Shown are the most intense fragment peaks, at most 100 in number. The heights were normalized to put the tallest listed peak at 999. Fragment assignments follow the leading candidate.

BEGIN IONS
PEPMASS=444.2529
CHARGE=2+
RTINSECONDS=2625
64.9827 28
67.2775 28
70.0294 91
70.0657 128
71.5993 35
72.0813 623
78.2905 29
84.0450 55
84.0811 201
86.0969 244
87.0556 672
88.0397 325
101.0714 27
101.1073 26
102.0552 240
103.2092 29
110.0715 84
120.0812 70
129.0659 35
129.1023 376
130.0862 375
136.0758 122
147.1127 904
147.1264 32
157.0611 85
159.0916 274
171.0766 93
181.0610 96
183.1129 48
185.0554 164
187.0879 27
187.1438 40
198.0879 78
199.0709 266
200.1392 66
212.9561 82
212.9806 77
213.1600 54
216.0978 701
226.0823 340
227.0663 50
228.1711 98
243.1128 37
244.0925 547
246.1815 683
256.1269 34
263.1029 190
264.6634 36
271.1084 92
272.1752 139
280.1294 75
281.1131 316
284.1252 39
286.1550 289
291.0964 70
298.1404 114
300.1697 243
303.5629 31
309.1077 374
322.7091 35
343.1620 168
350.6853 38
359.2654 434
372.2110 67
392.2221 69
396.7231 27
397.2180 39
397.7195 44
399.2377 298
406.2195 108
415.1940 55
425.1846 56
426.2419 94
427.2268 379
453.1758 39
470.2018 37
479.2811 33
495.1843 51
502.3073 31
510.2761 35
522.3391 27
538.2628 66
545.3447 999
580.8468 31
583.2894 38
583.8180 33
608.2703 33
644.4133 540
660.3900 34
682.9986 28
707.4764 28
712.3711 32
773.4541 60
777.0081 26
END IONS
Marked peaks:
147.1127  y(1)
246.1815  y(2)
359.2654  y(3)
545.3447  y(4)
644.4133  y(5)
322.7091  y(5)(2+)
773.4541  y(6)
244.0925  b(2)
343.1620  b(3)
129.1023  y(1)-18
130.0862  y(1)-17
228.1711  y(2)-18
264.6634  y(4)-17(2+)
226.0823  b(2)-18
227.0663  b(2)-17
87.0556  a(1)
216.0978  a(2)
213.1600  internal LV
272.1752  internal WL-28
286.1550  internal VW
300.1697  internal WL
399.2377  internal VWL
72.0813  Imm-V
84.0450  Imm-E-18
84.0811  Imm-K-17
86.0969  Imm-L/I
101.1073  Imm-K
102.0552  Imm-E
159.0916  Imm-W
Rank 1: NEVWLVK, secure
Mods: none
Calculated mass: 886.4913 Da
Cleavages seen: 6 of 6
Order taken from the database: none

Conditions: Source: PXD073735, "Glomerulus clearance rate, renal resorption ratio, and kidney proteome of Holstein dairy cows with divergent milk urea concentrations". The sample analysed here came from Bos taurus. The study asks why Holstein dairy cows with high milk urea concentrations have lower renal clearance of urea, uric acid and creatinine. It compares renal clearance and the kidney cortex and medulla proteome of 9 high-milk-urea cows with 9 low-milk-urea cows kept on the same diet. Sample details: strain: German Holstein; material: kidney cortex and medulla; medium: total mixed ration, 15% crude protein. Protein cleavage by trypsin. The spectra were recorded on Q Exactive HF.